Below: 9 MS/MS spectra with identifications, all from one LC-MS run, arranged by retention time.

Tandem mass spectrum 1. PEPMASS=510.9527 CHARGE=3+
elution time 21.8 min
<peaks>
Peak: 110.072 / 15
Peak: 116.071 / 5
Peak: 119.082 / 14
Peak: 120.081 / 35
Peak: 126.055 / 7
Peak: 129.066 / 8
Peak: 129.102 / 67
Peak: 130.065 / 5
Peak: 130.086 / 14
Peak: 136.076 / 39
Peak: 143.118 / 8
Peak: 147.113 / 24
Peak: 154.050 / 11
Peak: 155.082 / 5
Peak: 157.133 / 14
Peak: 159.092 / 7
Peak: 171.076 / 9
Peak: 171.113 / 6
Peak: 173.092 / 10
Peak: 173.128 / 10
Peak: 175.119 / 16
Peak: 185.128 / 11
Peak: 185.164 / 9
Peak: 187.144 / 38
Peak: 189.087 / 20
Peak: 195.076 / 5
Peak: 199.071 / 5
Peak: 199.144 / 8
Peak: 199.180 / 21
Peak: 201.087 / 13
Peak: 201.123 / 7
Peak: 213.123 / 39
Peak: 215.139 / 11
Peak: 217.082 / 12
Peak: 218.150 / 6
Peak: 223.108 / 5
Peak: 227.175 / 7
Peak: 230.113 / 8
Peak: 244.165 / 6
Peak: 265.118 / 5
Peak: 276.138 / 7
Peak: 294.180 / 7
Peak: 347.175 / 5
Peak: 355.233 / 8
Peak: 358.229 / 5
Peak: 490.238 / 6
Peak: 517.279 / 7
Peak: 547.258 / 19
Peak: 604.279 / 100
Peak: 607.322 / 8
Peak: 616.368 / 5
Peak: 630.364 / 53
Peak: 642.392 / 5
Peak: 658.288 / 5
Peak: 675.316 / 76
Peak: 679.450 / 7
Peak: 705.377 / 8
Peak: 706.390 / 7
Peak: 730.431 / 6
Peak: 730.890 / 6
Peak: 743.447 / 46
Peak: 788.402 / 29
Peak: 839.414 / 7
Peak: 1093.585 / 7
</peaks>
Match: M(ox)KAIGIILAGGNNSR
Certainty: near certain, 99%
Explained peaks:
175.119	y1
276.138	b2
347.175	b3
355.233	int(AIGI)
490.238	y4
517.279	b5
547.258	y5
604.279	y6
630.364	b6
658.288	y7-NH3
675.316	y7
679.450	b7-CH4SO
743.447	b7
788.402	y8

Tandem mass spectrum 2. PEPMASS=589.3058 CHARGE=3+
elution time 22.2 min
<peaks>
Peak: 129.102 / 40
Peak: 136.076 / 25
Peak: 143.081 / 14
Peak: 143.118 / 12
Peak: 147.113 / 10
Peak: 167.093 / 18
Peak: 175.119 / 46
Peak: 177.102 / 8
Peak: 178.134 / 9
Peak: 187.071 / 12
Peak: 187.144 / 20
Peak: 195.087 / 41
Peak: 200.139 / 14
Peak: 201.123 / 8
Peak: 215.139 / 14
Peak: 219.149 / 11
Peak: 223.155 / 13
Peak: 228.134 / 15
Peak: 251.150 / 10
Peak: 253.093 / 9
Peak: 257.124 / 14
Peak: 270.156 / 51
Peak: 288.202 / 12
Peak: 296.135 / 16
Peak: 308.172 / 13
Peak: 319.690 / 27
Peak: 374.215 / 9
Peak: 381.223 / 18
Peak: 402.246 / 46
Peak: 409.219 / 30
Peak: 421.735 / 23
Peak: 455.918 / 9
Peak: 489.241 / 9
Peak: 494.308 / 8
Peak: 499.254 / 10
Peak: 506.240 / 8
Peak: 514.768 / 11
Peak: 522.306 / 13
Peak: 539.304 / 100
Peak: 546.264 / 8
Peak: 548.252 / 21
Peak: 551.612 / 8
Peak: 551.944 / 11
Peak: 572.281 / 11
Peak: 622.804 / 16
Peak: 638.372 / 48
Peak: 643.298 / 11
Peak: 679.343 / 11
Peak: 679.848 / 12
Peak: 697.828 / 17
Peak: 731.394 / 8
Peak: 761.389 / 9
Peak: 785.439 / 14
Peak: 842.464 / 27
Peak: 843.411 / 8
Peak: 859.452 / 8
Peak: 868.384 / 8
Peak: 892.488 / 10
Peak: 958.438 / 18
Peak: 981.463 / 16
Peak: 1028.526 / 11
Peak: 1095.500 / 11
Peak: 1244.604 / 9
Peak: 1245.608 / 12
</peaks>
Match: LTGHITDGEGFVHNLR
Certainty: near certain, 99%
Explained peaks:
167.093	int(GH-CO)
175.119	y1
187.071	int(GE)
187.144	a2
195.087	int(GH)
200.139	int(NL-CO)
215.139	b2
223.155	int(HI-CO)
228.134	int(NL)
251.150	int(HI)
270.156	y4(2+)
288.202	y2
296.135	int(TGH)
308.172	int(GHI)
319.690	y5(2+)
381.223	a4
402.246	y3
409.219	b4
421.735	y7(2+)
494.308	a5
514.768	y9(2+)
522.306	b5
539.304	y4
551.612	y15(3+)
551.944	y15(3+)+i
572.281	y10(2+)
622.804	y11(2+)
638.372	y5
679.343	y12(2+)
679.848	y12(2+)+i
785.439	y6
842.464	y7
981.463	b10
1028.526	y9
1244.604	y11
1245.608	y11+i
Looks chimeric with: AANLDAIHDTVHEMAR/3 at m/z 588.62, with b2 143.081, b3 257.124, y4 506.240, y5 643.298, y7 843.411, y8 958.438, y9 1095.500

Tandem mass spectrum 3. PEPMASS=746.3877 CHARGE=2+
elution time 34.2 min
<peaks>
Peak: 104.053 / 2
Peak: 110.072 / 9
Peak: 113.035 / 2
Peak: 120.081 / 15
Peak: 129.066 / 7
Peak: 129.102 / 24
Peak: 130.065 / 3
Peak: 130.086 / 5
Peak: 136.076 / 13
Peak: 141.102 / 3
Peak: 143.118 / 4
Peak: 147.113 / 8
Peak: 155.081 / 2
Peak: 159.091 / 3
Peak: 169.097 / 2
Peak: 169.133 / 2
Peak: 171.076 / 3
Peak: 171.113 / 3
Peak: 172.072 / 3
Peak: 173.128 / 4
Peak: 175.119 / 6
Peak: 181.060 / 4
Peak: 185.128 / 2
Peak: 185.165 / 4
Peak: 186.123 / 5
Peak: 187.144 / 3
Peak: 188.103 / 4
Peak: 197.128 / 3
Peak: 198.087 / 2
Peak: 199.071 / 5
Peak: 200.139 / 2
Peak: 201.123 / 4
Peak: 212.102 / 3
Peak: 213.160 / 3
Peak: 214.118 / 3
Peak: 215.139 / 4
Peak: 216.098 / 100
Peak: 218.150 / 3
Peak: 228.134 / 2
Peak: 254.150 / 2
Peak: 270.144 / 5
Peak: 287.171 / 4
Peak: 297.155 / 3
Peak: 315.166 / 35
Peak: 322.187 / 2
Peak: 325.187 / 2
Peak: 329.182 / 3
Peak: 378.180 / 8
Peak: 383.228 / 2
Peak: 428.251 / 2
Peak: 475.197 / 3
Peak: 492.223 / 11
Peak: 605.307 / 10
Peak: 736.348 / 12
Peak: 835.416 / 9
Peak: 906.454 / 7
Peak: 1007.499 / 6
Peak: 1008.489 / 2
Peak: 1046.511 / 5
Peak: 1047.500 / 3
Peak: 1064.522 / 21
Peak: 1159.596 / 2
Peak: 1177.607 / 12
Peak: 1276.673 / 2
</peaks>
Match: TNVLGTAVMLNC(cam)AK
Certainty: near certain, 99%
Explained peaks:
104.053	imm. M
129.102	y1-H2O
130.086	y1-NH3
143.118	int(LG-CO)
147.113	y1
171.113	int(LG)
185.165	int(VL-CO)
186.123	int(NV-CO)
188.103	a2
198.087	b2-H2O
199.071	b2-NH3
200.139	y2-H2O
201.123	y2-NH3
213.160	int(VL)
214.118	int(NV)
216.098	b2
218.150	y2
228.134	int(LN)
287.171	a3
297.155	b3-H2O
315.166	b3
329.182	int(GTAV)
378.180	y3
428.251	b4
475.197	y4-NH3
492.223	y4
605.307	y5
736.348	y6
835.416	y7
906.454	y8
1007.499	y9
1046.511	y10-H2O
1047.500	y10-NH3
1064.522	y10
1159.596	y11-H2O
1177.607	y11
1276.673	y12

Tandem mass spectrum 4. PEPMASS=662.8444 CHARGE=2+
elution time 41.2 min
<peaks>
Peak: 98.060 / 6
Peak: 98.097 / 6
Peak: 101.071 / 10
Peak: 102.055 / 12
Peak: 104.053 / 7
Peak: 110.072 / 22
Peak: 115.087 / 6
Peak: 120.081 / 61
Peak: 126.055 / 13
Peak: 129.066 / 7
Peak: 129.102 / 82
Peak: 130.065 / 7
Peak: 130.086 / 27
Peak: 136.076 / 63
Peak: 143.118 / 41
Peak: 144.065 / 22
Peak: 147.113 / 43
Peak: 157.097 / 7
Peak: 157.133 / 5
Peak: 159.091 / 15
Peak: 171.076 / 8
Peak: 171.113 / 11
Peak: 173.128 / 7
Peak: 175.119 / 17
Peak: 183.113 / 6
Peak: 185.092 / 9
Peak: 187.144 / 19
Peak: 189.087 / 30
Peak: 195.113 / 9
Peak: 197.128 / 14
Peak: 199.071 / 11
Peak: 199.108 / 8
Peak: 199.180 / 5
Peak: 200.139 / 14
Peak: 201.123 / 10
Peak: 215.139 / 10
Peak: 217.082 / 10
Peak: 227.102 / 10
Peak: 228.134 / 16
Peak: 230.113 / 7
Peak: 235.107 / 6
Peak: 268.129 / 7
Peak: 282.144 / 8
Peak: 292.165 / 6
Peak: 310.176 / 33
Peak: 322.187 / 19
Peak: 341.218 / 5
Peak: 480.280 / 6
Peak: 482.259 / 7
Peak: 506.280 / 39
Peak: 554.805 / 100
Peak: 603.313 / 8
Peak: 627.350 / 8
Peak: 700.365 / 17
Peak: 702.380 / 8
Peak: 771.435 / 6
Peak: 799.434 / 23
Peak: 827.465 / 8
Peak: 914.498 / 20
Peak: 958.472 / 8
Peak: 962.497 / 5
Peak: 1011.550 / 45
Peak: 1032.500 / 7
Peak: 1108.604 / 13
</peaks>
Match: DTPPSSLFAVYK
Certainty: near certain, 99%
Explained peaks:
120.081	imm. F
129.102	y1-H2O
130.086	y1-NH3
136.076	imm. Y
143.118	int(AV-CO)
147.113	y1
157.097	int(PS-CO)
171.113	int(AV)
173.128	int(SL-CO)
183.113	int(SL-H2O)
185.092	int(PS)
189.087	a2
195.113	int(PP)
199.071	b2-H2O
199.108	int(TP)
201.123	int(SL)
217.082	b2
282.144	int(PPS)
292.165	y2-H2O
310.176	y2
480.280	y4
482.259	int(PPSSL)
506.280	y9(2+)
554.805	y10(2+)
603.313	int(PSSLFA)
627.350	y5
827.465	y7
914.498	y8
1011.550	y9
1108.604	y10

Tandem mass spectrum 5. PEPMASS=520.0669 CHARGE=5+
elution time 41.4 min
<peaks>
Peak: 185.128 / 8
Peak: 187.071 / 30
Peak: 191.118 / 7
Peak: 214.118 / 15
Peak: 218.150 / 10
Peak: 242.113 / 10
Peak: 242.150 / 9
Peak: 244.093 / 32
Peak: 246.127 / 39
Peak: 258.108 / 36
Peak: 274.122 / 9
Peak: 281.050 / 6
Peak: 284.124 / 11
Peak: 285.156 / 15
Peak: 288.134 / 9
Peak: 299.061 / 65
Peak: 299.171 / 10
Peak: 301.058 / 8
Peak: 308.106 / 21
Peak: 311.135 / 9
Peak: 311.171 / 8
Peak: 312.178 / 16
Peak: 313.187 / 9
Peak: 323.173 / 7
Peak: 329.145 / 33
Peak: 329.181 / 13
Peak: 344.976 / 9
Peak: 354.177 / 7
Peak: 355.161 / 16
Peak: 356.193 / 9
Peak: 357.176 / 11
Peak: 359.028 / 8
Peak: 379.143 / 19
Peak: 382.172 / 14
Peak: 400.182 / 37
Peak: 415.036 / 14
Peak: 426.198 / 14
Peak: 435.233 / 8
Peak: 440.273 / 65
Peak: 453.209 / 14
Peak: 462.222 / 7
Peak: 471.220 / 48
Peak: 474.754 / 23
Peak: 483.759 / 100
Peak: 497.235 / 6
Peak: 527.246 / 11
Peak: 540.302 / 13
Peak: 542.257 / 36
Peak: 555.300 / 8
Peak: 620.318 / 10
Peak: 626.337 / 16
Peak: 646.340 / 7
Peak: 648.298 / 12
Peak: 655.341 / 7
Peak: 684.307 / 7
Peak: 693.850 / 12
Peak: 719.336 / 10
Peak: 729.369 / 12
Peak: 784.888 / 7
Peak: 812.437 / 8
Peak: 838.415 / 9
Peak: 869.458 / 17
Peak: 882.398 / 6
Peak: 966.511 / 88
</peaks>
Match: AADAAAAIGEGLQAFC(cam)IPGSVADHRK
Certainty: near certain, 99%
Explained peaks:
185.128	int(AI)
187.071	int(AD)
214.118	int(AAA)
242.113	int(PGS)
242.150	int(LQ)
244.093	int(GEG)
246.127	int(C(cam)I-CO)
258.108	b3
274.122	int(C(cam)I)
285.156	int(AAAA)
299.171	int(GLQ)
308.106	int(FC(cam))
311.135	b4-H2O
313.187	int(LQA)
329.145	b4
357.176	int(IGEG)
379.143	int(AFC(cam))
382.172	b5-H2O
400.182	b5
435.233	y8(2+)
440.273	y3
453.209	b6-H2O
471.220	b6
474.754	y9-H2O(2+)
483.759	y9(2+)
527.246	int(PGSVAD)
540.302	y10(2+)
542.257	b7
555.300	y4
620.318	y11(2+)
626.337	y5
655.341	b8
693.850	y12(2+)
729.369	y13(2+)
784.888	y14-NH3(2+)
812.437	y7
869.458	y8
966.511	y9

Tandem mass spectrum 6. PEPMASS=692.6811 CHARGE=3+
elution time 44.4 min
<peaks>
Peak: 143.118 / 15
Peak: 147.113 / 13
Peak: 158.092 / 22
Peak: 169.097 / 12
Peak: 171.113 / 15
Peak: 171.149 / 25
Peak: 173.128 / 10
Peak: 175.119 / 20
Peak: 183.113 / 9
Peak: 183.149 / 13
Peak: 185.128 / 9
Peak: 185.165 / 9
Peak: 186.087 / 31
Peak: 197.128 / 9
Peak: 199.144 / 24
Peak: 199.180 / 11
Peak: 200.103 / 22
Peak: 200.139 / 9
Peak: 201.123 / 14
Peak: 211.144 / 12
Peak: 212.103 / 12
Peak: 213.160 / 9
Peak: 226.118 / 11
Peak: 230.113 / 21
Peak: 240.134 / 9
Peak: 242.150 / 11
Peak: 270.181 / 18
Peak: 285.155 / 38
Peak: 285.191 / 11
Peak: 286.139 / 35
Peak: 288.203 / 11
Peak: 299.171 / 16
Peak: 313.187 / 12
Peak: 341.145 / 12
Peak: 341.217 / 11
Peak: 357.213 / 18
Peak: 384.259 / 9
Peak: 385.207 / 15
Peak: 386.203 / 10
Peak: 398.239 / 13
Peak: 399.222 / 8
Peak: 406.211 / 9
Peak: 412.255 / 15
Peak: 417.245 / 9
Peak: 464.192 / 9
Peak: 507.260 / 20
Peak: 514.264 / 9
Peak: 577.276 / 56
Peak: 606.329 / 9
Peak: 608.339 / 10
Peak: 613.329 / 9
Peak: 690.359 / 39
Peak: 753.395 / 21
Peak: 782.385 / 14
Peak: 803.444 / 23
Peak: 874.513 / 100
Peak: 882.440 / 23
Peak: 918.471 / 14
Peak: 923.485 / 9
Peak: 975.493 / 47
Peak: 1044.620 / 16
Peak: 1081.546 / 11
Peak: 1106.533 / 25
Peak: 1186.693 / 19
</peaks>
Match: NAVTQVGTAQMGDLIC(cam)ERI
Certainty: near certain, 99%
Explained peaks:
158.092	a2
186.087	b2
212.103	int(GTA-H2O)
230.113	int(GTA)
285.155	b3
286.139	int(GDL)
288.203	y2
386.203	b4
399.222	int(GDLI)
417.245	y3
514.264	b5
577.276	y4
613.329	b6
690.359	y5
753.395	b8-H2O
803.444	y6
918.471	y7
975.493	y8
1106.533	y9
Looks chimeric with: VVAAGIPLVYINR/2 at m/z 692.92, with y1 175.119, b2 199.144, b3 270.181, b4 341.217, b5 398.239, y7 874.513, y9 1044.620, y11 1186.693

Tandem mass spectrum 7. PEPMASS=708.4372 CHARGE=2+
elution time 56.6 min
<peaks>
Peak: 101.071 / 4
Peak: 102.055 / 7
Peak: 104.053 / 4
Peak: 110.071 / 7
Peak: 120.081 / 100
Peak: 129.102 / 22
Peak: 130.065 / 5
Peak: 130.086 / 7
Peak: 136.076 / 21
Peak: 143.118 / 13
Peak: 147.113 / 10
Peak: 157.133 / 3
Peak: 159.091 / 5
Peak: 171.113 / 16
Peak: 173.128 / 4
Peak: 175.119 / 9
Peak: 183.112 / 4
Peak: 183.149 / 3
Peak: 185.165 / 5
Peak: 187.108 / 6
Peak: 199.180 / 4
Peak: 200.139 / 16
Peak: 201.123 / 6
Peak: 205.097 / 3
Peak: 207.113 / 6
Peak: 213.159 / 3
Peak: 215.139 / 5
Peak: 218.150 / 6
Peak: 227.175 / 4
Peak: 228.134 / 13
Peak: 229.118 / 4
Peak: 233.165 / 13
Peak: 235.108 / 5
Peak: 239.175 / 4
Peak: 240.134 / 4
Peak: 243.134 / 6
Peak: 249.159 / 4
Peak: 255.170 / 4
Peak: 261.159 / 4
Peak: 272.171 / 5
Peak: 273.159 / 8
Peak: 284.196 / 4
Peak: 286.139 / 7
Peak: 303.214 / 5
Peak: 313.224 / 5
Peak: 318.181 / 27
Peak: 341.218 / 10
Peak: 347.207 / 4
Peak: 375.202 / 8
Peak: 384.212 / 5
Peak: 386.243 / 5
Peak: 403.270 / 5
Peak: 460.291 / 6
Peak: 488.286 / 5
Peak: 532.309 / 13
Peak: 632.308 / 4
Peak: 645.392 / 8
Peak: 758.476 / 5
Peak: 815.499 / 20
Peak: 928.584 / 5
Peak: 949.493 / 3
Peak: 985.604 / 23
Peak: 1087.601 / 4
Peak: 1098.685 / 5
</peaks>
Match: IGFIGLGLIGGSIAK
Certainty: near certain, 99%
Explained peaks:
120.081	imm. F
129.102	y1-H2O
130.086	y1-NH3
143.118	a2
147.113	y1
171.113	b2
199.180	int(LI-CO)
200.139	y2-H2O
201.123	y2-NH3
205.097	int(GF)
218.150	y2
227.175	int(LI)
228.134	int(GLG)
233.165	int(FI-CO)
261.159	int(FI)
284.196	int(IGL)
313.224	y3-H2O
318.181	b3
341.218	int(IGLG)
375.202	int(GFIG)
460.291	a5
488.286	b5
532.309	y6
645.392	y7
758.476	y8
815.499	y9
928.584	y10
985.604	y11
1098.685	y12

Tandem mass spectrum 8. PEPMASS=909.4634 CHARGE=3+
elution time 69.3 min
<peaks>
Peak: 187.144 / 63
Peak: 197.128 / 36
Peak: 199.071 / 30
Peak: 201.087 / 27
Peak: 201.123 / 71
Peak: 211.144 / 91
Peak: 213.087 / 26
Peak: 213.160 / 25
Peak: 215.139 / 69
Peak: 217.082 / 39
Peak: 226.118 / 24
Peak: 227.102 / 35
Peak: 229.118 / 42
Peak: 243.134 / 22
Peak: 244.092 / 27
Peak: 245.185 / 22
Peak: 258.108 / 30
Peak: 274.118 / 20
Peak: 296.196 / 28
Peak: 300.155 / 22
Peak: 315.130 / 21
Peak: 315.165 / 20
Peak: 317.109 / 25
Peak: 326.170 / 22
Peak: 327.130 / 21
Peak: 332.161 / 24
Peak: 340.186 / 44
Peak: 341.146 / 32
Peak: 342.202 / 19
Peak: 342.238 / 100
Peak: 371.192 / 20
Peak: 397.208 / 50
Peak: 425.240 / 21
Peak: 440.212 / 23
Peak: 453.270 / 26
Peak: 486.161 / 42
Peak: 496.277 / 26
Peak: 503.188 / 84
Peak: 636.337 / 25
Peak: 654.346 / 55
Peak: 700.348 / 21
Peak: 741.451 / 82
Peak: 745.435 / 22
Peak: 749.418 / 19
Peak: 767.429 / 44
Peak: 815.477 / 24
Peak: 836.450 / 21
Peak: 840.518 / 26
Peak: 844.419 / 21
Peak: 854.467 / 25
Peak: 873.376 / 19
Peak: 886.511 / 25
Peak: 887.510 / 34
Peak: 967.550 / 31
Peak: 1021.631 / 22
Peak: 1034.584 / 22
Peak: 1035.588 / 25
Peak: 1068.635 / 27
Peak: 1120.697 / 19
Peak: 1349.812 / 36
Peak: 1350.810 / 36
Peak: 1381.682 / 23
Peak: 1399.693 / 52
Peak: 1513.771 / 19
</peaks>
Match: EGKPEILSLTDSEIAEGIWSNDPIL
Certainty: very likely, 90%
Explained peaks:
245.185	y2
258.108	int(AEG)
300.155	int(EGI)
315.165	b3
317.109	int(SND)
326.170	int(DPI)
327.130	int(NDP)
340.186	int(PEI)
342.238	y3
371.192	int(IAEG)
440.212	int(NDPI)
453.270	int(PEIL)
503.188	int(WSND)
636.337	b6-H2O
654.346	b6
700.348	b13(2+)
749.418	b7-H2O
767.429	b7
836.450	b8-H2O
844.419	y7
854.467	b8
967.550	b9
1381.682	b13-H2O
1399.693	b13
Looks chimeric with: LVEELKPLVVSDDVEVVYC(cam)VPAIDIVPVVEAVK/4 at m/z 909.50, with b2 213.160, b3 342.202, y7 741.451, y8 840.518, b9 1021.631, y10 1068.635, b10 1120.697

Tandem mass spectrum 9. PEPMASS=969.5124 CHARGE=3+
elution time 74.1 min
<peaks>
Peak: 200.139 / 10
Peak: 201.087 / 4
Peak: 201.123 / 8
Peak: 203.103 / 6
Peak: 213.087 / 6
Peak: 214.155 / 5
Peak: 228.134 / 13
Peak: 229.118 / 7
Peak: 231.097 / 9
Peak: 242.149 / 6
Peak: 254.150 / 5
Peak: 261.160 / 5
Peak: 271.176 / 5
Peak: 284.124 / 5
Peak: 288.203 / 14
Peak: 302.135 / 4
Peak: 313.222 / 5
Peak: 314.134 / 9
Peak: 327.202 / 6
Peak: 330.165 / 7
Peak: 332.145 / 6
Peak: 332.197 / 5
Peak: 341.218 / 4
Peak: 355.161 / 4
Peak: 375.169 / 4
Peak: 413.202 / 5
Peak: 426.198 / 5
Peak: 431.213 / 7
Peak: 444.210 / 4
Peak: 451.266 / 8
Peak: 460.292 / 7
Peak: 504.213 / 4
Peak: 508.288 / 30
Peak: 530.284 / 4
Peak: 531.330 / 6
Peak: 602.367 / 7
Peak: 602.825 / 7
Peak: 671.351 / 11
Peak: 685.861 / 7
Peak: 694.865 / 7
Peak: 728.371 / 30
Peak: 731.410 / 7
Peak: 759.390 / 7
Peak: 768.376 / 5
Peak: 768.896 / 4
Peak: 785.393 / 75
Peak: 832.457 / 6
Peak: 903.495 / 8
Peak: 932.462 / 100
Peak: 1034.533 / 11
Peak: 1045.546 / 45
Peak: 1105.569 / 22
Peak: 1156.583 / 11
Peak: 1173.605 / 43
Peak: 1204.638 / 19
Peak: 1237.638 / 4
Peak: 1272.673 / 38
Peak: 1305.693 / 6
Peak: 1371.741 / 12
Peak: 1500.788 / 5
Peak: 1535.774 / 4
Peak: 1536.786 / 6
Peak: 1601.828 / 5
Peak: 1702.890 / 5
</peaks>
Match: AKLFAAETAMAVTTEVVQLFGGYGYIR
Certainty: near certain, 99%
Explained peaks:
200.139	b2
201.087	int(AE)
201.123	int(VT)
203.103	int(TT)
213.087	int(ET-H2O)
214.155	int(QL-CO)
228.134	int(VQ)
229.118	int(EV)
231.097	int(ET)
242.149	int(QL)
261.160	int(LF)
271.176	y2-NH3
284.124	int(AET-H2O)
288.203	y2
302.135	int(AET)
313.222	b3
314.134	int(TTE-H2O)
327.202	int(VVQ)
330.165	int(TEV)
332.145	int(TTE)
332.197	int(LFA)
341.218	int(VQL)
375.169	int(TAMA)
431.213	int(VTTE)
451.266	y3
460.292	b4
508.288	y4
531.330	b5
602.367	b6
602.825	b12(2+)
671.351	y5
694.865	b14-H2O(2+)
728.371	y6
731.410	b7
759.390	b15-H2O(2+)
785.393	y7
832.457	b8
903.495	b9
932.462	y8
1034.533	b10
1045.546	y9
1105.569	b11
1156.583	y10-NH3
1173.605	y10
1204.638	b12
1272.673	y11
1305.693	b13
1371.741	y12
1500.788	y13
1535.774	b15
1536.786	b15+i
1601.828	y14
1702.890	y15

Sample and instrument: Sample origin: Roseburia intestinalis L1-82. Experimental condition: strain: L1-82; genome: PRJNA30005; medium: YCFA with 0.5% glucose; time: mid-exponential phase. Cleaved with trypsin. Recorded with HCD fragmentation (instrument: Q Exactive).